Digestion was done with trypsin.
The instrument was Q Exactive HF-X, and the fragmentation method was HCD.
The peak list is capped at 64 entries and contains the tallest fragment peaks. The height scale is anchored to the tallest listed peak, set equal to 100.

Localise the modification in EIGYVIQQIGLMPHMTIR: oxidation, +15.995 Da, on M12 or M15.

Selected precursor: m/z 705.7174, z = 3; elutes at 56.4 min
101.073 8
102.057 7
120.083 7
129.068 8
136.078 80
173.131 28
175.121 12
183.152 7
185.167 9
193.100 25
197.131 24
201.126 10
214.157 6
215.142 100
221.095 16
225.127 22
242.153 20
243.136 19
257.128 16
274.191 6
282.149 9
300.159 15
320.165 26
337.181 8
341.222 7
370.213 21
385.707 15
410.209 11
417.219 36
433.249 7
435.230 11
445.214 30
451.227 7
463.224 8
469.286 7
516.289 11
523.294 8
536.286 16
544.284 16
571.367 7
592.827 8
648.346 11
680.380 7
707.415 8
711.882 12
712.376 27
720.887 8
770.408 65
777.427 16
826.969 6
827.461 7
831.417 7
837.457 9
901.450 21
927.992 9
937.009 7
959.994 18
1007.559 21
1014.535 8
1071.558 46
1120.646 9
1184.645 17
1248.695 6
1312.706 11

Localized to M15: EIGYVIQQIGLMPHM(ox)TIR. The ion evidence from y5++ at 337.181, y6++ at 385.707 and y6 at 770.408 matches a modified M15 and not a modification on M12.

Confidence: high
Annotated peaks: 215.142 is a2; 136.078 is imm(Y); 770.408 is y6; 1071.558 is y9; 445.214 is b4-H2O; 712.376 is y12-NH3++; 320.165 is GYV internal; 193.100 is GY-CO internal; 225.127 is b2-H2O; 901.450 is y7; 370.213 is IQQ internal; 1007.559 is y9-CH4SO; 242.153 is IQ internal; 243.136 is b2; 1184.645 is y10; 544.284 is b5-H2O; 777.427 is y13++; 257.128 is QQ internal; 221.095 is GY internal; 385.707 is y6++; 300.159 is b3; 711.882 is y12-H2O++; 175.121 is y1; 648.346 is y11-NH3++; 1312.706 is y11; 435.230 is a4; 282.149 is b3-H2O; 1120.646 is y10-CH4SO; 837.457 is y7-CH4SO; 337.181 is y5++; 592.827 is y10++; 101.073 is imm(Q); 463.224 is b4; 720.887 is y12++; 1014.535 is y8; 341.222 is VIQ internal; 937.009 is y16++; 451.227 is y7++; 469.286 is VIQQ internal; 433.249 is IGYV internal; 102.057 is a1; 214.157 is IQ-CO internal; 826.969 is y14++